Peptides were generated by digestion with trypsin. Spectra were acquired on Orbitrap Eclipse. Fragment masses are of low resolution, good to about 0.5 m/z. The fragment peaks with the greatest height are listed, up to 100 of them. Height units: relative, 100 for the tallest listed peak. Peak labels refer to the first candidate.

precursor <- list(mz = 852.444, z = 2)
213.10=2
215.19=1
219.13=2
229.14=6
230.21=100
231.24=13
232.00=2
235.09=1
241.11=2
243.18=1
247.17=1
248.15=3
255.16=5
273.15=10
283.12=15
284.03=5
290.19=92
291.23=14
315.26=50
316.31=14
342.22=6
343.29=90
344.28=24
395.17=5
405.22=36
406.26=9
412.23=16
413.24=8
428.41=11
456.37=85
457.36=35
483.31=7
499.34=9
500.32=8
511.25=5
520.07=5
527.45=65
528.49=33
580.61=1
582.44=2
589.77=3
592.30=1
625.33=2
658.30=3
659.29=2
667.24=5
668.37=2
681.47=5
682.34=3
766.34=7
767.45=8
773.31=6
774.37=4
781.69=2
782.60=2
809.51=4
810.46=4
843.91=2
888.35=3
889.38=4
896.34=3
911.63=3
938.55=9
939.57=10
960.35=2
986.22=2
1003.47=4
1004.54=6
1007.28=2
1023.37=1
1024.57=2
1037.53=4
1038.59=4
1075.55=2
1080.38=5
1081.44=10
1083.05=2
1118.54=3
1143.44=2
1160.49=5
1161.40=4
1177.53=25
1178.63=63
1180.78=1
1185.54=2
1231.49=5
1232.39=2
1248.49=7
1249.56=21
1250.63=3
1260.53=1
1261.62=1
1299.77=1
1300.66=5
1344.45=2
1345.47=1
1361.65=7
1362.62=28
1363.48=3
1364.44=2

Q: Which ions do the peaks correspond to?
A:
273.15 y2-NH3+
290.19 y2+
315.26 a1+
343.29 b1+
405.22 y3+
406.26 y3+ M+1
428.41 a2+
456.37 b2+
457.36 b2+ M+1
499.34 a3+
527.45 b3+
667.24 y5+
668.37 y5+ M+1
681.47 b5+
682.34 b5+ M+1
766.34 y6+
809.51 b6+
938.55 b7+
1037.53 b8+
1160.49 y10-NH3+
1161.40 y10-NH3+ M+1
1177.53 y10+
1231.49 y11-NH3+
1232.39 y11-NH3+ M+1
1248.49 y11+
1299.77 b10+
1361.65 y12+

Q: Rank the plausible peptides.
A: [+229.1629]-LLAPGQEVFDDDR - very high

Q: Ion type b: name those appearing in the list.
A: b1, b2, b3, b5, b6, b7, b8 and b10.

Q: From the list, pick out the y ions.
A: y2, y3, y5, y6, y10, y11 and y12.

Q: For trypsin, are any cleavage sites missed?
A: Missed cleavages: none.